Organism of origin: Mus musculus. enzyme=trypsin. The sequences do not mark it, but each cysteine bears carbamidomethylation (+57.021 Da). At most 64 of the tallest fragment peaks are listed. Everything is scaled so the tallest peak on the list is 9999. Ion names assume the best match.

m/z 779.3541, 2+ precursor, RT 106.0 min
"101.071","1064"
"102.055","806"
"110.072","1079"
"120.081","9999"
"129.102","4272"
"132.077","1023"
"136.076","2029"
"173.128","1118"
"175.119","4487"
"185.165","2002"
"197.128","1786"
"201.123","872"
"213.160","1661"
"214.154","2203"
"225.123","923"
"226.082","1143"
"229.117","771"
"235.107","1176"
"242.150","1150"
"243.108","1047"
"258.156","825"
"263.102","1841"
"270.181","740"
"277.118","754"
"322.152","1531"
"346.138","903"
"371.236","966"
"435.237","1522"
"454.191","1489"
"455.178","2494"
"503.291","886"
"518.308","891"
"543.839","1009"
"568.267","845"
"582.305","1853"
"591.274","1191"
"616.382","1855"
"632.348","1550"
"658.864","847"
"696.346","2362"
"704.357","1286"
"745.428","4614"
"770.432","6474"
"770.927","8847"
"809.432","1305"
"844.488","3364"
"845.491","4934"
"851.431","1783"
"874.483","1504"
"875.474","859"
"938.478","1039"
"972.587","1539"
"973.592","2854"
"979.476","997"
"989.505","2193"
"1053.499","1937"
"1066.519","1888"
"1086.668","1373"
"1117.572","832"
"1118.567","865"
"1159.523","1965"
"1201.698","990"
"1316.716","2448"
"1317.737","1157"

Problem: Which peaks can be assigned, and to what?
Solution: [(175.12, "y1"), (322.15, "y2"), (435.24, "y3"), (582.31, "y4"), (696.35, "y5"), (809.43, "y6"), (938.48, "y7"), (1053.50, "y8"), (263.10, "b2"), (258.16, "y2-64"), (371.24, "y3-64"), (518.31, "y4-64"), (632.35, "y5-64"), (745.43, "y6-64"), (989.51, "y8-64"), (235.11, "a2"), (101.07, "imm Q"), (102.06, "imm E"), (120.08, "imm F")]

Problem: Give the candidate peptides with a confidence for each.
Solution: FDNQDELNFLM(ox)R
How sure: 99%
Runners-up: none in contention

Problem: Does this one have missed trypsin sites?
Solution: Missed sites: 0.

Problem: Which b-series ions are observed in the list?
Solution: b2.

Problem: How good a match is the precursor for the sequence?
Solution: That is an error of +0.5 ppm, since the calculated m/z is 779.3537.

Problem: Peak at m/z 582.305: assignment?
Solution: Peak at m/z 582.305, assigned y4: the last 4 residues (FLMR), charge 1+.